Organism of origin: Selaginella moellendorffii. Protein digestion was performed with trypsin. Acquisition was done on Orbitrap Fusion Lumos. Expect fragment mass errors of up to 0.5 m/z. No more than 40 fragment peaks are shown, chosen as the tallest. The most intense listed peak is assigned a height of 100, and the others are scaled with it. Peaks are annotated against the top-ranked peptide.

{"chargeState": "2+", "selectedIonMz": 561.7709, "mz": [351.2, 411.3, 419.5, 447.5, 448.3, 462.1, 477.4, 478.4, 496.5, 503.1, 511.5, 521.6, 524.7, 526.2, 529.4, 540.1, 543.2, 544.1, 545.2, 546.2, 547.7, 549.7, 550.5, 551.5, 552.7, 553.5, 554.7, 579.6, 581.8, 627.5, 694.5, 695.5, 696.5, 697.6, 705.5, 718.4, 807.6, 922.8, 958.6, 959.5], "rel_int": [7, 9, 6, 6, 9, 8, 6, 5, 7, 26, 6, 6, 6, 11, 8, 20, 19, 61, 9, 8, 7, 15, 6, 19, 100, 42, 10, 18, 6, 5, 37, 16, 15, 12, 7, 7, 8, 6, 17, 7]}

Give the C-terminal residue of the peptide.
That is lysine (K).

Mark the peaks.
411.3 [b4-H2O], 462.1 [y8++], 526.2 [b5-H2O], 552.7 [parent-H2O++], 579.6 [y5], 627.5 [b6-H2O], 694.5 [y6], 695.5 [y6 iso1], 807.6 [y7], 922.8 [y8], 958.6 [b9-H2O], 959.5 [b9-H2O iso1]

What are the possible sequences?
EADLDTM[+15.9949]LAK
P(correct): 99%

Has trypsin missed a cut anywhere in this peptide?
It has none.

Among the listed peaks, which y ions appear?
y5, y6, y7 and y8.